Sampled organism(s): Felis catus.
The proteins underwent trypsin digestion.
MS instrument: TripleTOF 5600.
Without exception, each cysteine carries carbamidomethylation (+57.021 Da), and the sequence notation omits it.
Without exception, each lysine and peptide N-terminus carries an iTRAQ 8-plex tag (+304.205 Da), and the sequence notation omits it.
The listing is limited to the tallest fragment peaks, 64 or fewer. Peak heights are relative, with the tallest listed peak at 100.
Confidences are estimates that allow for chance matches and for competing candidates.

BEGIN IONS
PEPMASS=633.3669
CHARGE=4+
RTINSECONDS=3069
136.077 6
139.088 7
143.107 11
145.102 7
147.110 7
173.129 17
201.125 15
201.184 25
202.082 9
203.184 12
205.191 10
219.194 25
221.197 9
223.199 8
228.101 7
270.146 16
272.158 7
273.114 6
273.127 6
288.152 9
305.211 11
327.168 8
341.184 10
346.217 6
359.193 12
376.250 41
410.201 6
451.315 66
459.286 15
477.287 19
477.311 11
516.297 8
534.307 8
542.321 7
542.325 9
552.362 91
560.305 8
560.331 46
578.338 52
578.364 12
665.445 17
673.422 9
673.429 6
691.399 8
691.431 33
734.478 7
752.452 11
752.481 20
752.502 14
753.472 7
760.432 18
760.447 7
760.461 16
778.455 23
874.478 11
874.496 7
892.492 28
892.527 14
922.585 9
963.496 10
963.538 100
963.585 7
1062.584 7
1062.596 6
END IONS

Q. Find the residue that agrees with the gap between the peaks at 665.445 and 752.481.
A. The step is 87.036; serine (S) has residue mass 87.032 and matches it.

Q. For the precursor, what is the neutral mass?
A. 2529.438 Da, calculated as (m/z − 1.00728) × 4.

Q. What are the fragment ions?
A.
| m/z | ion |
|---|---|
| 202.082 | int(SN) |
| 272.158 | int(SLA) |
| 288.152 | int(SSL) |
| 305.211 | tag ion |
| 359.193 | int(SSLA) |
| 376.250 | b1 |
| 451.315 | y1 |
| 459.286 | b2-H2O |
| 477.287 | b2 |
| 552.362 | y2 |
| 560.331 | b3-H2O |
| 578.338 | b3 |
| 665.445 | y3 |
| 673.422 | b4-H2O |
| 691.399 | y11²⁺ |
| 691.431 | b4 |
| 734.478 | y4-H2O |
| 752.481 | y4 |
| 760.447 | b5-H2O |
| 778.455 | b5 |
| 874.496 | b6-H2O |
| 892.492 | b6 |
| 922.585 | y6 |
| 963.538 | b7 |
| 1062.596 | b8 |

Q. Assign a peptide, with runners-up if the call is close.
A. ATTLSNAVSSLASTGLSLTK (confidence 0.99)